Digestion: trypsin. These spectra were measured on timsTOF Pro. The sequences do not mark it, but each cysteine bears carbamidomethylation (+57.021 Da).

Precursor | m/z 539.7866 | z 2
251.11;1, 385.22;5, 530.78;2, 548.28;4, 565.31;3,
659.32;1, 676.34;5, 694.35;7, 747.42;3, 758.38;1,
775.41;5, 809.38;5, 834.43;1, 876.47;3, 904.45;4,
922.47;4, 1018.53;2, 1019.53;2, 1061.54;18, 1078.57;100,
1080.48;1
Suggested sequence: RLDYQVER, confident
Mass error: +1.8 ppm
Bonds covered: 7 of 7
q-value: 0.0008
Observed mass: 1077.559 Da
Annotated peaks: 385.22: b(3) | 530.78: precursor-H2O++ | 548.28: b(4) | 659.32: b(5)-NH3 | 676.34: b(5) | 694.35: y(5) | 747.42: a(6) | 758.38: b(6)-NH3 | 775.41: b(6) | 809.38: y(6) | 876.47: a(7) | 904.45: b(7) | 922.47: y(7) | 1078.57: precursor